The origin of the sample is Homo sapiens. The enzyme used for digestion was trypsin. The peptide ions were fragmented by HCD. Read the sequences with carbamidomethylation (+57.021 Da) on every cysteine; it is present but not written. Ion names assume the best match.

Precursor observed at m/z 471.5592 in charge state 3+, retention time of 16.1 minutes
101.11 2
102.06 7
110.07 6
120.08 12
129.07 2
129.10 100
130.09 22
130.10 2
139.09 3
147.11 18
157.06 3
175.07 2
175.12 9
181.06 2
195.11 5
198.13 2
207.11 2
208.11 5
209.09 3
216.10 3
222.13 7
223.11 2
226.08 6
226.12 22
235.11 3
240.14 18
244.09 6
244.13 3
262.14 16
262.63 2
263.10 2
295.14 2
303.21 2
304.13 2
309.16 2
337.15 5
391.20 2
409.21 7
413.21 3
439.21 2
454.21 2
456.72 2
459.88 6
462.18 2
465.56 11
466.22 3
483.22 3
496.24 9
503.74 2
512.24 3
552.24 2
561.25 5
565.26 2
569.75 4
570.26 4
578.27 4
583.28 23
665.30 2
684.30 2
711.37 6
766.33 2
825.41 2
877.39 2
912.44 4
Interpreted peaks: y1-H2O 129.10 | y5 583.28 | y1-NH3 130.09 | y1 147.11 | b2-H2O 240.14 | y2 262.14 | imm(F) 120.08 | precursor-H2O^3 465.56 | y4 496.24 | a1 102.06 | y3 409.21 | int NE-H2O 226.08 | int NE 244.09 | y6 711.37 | y8 912.44 | y10^2 578.27 | b5-H2O 570.26 | y10-NH3^2 569.75 | y9-H2O^2 512.24 | b4-H2O 483.22 | int NE-CO 216.10 | y2-H2O 244.13 | int SS-H2O 157.06 | y7^2 413.21 | int SF 235.11 | y7 825.41 | y5-H2O 565.26 | y8^2 456.72 | int FD 263.10 | int SF-CO 207.11 | b6-H2O 684.30 | y3-H2O 391.20 | int SS 175.07 | imm(K) 101.11
Possible identities:
- EKNESNKSSFDK (90%)
Monoisotopic mass: 1411.6579 Da; Precursor error: -1.5 ppm; Share of listed intensity explained: 73%; Backbone bonds with an ion: 9 of 11; From protein: FACT complex subunit SPT16 (SUPT16H, Q9Y5B9); Residues: 109-120; Taxon: Homo sapiens; Observed mass: 1411.656 Da